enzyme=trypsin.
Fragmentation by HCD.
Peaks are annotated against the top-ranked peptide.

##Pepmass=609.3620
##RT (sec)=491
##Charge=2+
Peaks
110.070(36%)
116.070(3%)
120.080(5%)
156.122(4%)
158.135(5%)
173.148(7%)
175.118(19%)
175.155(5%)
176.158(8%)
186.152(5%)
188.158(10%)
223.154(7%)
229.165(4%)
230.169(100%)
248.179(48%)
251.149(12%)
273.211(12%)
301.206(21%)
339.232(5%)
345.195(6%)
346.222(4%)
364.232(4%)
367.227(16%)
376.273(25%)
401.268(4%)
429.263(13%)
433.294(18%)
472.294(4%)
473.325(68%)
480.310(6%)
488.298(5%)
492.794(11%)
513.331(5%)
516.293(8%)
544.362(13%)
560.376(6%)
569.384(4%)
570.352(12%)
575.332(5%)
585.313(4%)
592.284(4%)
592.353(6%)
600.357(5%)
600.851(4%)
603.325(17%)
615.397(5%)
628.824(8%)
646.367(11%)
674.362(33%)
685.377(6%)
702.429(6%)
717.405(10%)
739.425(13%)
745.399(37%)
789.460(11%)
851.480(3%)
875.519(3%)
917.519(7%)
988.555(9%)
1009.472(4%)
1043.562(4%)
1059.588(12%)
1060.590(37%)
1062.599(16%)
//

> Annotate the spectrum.
y1 (376.273), y2 (473.325), y3 (544.362), y4 (615.397), y5 (702.429), y6 (789.460), y7 (917.519), b1 (301.206), b2 (429.263), b3 (516.293), b4 (603.325), b5 (674.362), b6 (745.399), b4-H2O (585.313), a1 (273.211), a2 (401.268), a3 (488.298), a4 (575.332), a5 (646.367), a6 (717.405), prec-H2O++ (600.357), prec-NH3++ (600.851), intact tag (230.169)

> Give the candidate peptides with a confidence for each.
(+229.16)-AQSSAAPK(+229.16)
Conf.: 99%

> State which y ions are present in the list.
y1, y2, y3, y4, y5, y6 and y7.

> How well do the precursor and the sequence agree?
The theoretical m/z is 609.3663, which gives an error of -7.1 ppm.